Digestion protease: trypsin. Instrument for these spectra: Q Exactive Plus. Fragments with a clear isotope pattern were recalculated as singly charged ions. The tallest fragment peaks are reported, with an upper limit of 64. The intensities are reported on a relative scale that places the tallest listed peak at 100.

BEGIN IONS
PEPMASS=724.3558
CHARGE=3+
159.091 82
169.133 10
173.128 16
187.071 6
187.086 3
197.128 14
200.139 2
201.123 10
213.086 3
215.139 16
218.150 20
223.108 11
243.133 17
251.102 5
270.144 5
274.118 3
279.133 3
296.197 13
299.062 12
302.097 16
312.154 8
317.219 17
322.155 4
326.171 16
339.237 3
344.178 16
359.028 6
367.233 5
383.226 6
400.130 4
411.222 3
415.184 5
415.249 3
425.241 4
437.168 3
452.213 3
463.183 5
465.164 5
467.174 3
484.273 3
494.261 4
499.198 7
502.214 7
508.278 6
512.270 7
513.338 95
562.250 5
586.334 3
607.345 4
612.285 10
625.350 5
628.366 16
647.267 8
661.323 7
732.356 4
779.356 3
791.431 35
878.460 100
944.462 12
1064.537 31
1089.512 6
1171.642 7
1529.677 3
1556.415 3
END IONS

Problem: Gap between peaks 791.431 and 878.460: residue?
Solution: For a gap of 87.029, the match is serine (S), with residue mass 87.032.

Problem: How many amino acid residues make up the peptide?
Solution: Residue count: 19.

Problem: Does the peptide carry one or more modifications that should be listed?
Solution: No modifications to list.

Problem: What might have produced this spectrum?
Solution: IETVSIGEDYWSYDPVVAK [almost certain]

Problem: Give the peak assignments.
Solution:
* 218.150 = y2
* 317.219 = y3
* 513.338 = y5
* 628.366 = y6
* 791.431 = y7
* 878.460 = y8
* 1064.537 = y9
* 243.133 = b2
* 344.178 = b3
* 944.462 = b9
* 200.139 = y2-H2O
* 201.123 = y2-NH3
* 326.171 = b3-H2O
* 425.241 = b4-H2O
* 512.270 = b5-H2O
* 625.350 = b6-H2O
* 1089.512 = b10-H2O
* 215.139 = a2
* 169.133 = PV-CO internal
* 187.071 = GE internal
* 197.128 = PV internal
* 213.086 = DP internal
* 223.108 = SY-CO internal
* 251.102 = SY internal
* 274.118 = WS internal
* 296.197 = PVV internal
* 302.097 = GED internal
* 312.154 = DPV internal
* 367.233 = PVVA internal
* 411.222 = DPVV internal
* 415.184 = IGED internal
* 463.183 = SYDP internal
* 465.164 = GEDY internal
* 159.091 = imm(W)